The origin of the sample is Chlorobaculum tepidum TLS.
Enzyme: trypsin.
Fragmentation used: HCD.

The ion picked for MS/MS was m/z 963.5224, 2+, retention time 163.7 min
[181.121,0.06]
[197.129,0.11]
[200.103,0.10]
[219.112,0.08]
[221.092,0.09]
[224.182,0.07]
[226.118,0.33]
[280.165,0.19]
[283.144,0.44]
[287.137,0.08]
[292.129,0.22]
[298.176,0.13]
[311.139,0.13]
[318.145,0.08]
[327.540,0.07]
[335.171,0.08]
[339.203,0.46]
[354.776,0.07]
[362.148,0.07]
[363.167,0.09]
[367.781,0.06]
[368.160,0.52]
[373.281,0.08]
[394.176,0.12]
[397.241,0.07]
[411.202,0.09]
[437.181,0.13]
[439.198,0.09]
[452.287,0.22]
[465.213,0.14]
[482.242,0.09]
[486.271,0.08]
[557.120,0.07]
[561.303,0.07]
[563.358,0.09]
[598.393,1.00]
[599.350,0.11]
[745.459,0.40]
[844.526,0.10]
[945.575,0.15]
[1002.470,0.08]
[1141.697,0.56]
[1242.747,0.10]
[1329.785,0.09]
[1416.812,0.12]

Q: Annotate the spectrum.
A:
373.281 y3
598.393 y5
745.459 y6
844.526 y7
945.575 y8
1141.697 y10
1242.747 y11
1329.785 y12
1416.812 y13
311.139 b2
368.160 b3
439.198 b4
283.144 a2
411.202 a4
197.129 internal-PV
200.103 internal-GAA
221.092 internal-YG
226.118 internal-PQ
280.165 internal-TPV-H2O
287.137 internal-GAAS
292.129 internal-YGA
298.176 internal-TPV
339.203 internal-PQL
363.167 internal-YGAA
397.241 internal-PVTV
452.287 internal-PQLL
486.271 internal-FPQL

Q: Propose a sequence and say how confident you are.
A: FYGAASSTPVTVFPQLLK
Probability: 99%

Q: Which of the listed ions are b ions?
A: b2, b3 and b4.

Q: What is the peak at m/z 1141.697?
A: That peak, m/z 1141.697, is y10: the last 10 residues (PVTVFPQLLK), charge 1+.

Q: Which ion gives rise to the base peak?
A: The m/z 598.393 peak is y5, meaning the last 5 residues (PQLLK), charge 1+.